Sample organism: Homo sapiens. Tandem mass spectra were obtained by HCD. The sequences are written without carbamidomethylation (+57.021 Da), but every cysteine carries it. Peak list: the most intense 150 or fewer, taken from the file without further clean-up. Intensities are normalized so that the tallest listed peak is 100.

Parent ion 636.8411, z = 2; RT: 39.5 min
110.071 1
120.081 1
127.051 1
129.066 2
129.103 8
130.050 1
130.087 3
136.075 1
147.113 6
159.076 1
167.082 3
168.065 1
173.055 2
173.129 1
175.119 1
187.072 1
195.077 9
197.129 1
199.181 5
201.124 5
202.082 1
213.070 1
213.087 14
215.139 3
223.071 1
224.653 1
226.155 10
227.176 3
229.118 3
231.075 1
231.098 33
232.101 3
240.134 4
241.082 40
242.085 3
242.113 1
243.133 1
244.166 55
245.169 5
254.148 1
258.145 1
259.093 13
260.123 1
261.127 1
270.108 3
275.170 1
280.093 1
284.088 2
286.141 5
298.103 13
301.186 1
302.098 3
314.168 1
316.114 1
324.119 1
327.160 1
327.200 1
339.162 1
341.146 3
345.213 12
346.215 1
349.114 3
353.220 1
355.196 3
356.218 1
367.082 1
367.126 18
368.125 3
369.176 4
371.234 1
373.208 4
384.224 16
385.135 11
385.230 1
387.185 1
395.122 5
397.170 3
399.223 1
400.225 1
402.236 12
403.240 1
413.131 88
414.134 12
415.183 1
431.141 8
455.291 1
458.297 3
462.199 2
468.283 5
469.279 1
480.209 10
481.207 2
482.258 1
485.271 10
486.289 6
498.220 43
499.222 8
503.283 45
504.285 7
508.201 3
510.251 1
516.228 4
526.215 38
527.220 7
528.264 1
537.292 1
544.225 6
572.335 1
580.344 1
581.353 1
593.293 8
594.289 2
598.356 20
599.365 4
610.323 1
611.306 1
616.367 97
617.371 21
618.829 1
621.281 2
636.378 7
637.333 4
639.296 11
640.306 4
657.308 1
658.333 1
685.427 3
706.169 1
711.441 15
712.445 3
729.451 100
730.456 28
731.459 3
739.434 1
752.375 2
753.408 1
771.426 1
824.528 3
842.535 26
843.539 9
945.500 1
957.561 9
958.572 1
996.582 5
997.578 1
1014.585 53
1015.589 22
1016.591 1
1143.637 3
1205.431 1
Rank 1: EEGDIILTGTPK
ID confidence: very strong, 99%
Mods: none
Calculated monoisotopic mass: 1271.6609 Da
Error: +5.3 ppm
Intensity explained: 79%
Protein's organism: Homo sapiens
Order not shown by the fragments: none
Fragment matches: 147.113 (y(1)) | 244.166 (y(2)) | 345.213 (y(3)) | 402.236 (y(4)) | 503.283 (y(5)) | 616.367 (y(6)) | 729.451 (y(7)) | 842.535 (y(8)) | 957.561 (y(9)) | 1014.585 (y(10)) | 1143.637 (y(11)) | 259.093 (b(2)) | 316.114 (b(3)) | 431.141 (b(4)) | 544.225 (b(5)) | 657.308 (b(6)) | 129.103 (y(1)-H2O) | 130.087 (y(1)-NH3) | 226.155 (y(2)-H2O) | 327.200 (y(3)-H2O) | 384.224 (y(4)-H2O) | 485.271 (y(5)-H2O) | 598.356 (y(6)-H2O) | 711.441 (y(7)-H2O) | 824.528 (y(8)-H2O) | 996.582 (y(10)-H2O) | 241.082 (b(2)-H2O) | 298.103 (b(3)-H2O) | 413.131 (b(4)-H2O) | 526.215 (b(5)-H2O) | 639.296 (b(6)-H2O) | 231.098 (a(2)) | 516.228 (a(5)) | 159.076 (int TG) | 173.055 (int GD) | 187.072 (int EG) | 197.129 (int LT-H2O) | 199.181 (int II-CO) | 201.124 (int DI-CO) | 215.139 (int LT) | 227.176 (int II) | 229.118 (int DI) | 242.113 (int TGT-H2O) | 260.123 (int TGT) | 284.088 (int EGD-H2O) | 286.141 (int GDI) | 302.098 (int EGD) | 373.208 (int LTGT) | 399.223 (int GDII) | 415.183 (int EGDI) | 232.101 (a(2) isotope) | 242.085 (b(2)-H2O isotope) | 245.169 (y(2) isotope) | 346.215 (y(3) isotope) | 385.230 (y(4)-H2O isotope) | 400.225 (int GDII isotope) | 403.240 (y(4) isotope) | 414.134 (b(4)-H2O isotope) | 504.285 (y(5) isotope) | 527.220 (b(5)-H2O isotope) | 617.371 (y(6) isotope) | 712.445 (y(7)-H2O isotope) | 730.456 (y(7) isotope) | 731.459 (y(7) 2nd isotope) | 843.539 (y(8) isotope) | 958.572 (y(9) isotope) | 997.578 (y(10)-H2O isotope) | 1015.589 (y(10) isotope) | 1016.591 (y(10) 2nd isotope)